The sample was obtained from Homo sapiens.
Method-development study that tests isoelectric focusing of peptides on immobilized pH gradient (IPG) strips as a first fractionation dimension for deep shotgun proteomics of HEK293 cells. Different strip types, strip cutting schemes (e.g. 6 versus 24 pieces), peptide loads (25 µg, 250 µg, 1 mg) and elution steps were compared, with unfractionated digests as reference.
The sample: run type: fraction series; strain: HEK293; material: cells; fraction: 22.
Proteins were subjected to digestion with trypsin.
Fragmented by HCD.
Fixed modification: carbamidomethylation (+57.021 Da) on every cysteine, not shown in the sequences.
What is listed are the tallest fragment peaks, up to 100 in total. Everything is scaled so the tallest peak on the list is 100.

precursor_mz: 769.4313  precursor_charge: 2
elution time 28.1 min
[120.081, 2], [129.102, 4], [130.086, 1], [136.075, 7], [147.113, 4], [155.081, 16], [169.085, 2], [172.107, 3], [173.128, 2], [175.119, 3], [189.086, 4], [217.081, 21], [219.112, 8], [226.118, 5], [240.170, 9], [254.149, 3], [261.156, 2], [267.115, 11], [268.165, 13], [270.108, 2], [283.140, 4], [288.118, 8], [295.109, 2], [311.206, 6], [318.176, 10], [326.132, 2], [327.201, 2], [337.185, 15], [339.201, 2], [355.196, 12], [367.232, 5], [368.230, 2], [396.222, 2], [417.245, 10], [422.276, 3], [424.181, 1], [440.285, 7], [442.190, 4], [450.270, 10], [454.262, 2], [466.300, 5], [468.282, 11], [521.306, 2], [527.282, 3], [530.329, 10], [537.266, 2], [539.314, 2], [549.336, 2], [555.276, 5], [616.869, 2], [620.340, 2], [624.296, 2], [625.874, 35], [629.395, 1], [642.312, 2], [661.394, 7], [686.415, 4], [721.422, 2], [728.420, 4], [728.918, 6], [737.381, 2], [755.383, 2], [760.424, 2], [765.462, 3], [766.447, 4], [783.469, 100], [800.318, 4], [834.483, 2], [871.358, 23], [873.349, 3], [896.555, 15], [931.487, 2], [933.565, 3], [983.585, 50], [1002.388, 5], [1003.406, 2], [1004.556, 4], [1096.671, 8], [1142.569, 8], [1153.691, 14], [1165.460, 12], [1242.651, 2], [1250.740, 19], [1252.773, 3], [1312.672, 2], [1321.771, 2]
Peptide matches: {"SQ(+0.98)APGISLPGVLVGNK": "99%"}
Error: -2.0 ppm
Intensity explained: 68%
Bonds covered: 14 of 15
Protein match: Intraflagellar transport protein 27 homolog (IFT27, Q9BW83)
Precursor neutral mass: 1536.848 Da
Stretches of unproven order: S1-Q2
Ion assignments:
147.113  y1
261.156  y2
318.176  y3
417.245  y4
530.329  y5
629.395  y6
686.415  y7
783.469  y8
896.555  y9
983.585  y10
1096.671  y11
1153.691  y12
1250.740  y13
625.874  y13++
1321.771  y14
661.394  y14++
217.081  b2
288.118  b3
442.190  b5
555.276  b6
642.312  b7
755.383  b8
129.102  y1-H2O
130.086  y1-NH3
766.447  y8-NH3
616.869  y13-H2O++
270.108  b3-H2O
424.181  b5-H2O
537.266  b6-H2O
624.296  b7-H2O
737.381  b8-H2O
189.086  a2
527.282  a6
760.424  precursor-H2O++
155.081  internal PG
226.118  internal APG
254.149  internal PGV
268.165  internal PGI
339.201  internal APGI
355.196  internal PGIS
367.232  internal LPGV
466.300  internal PGVLV
468.282  internal PGISL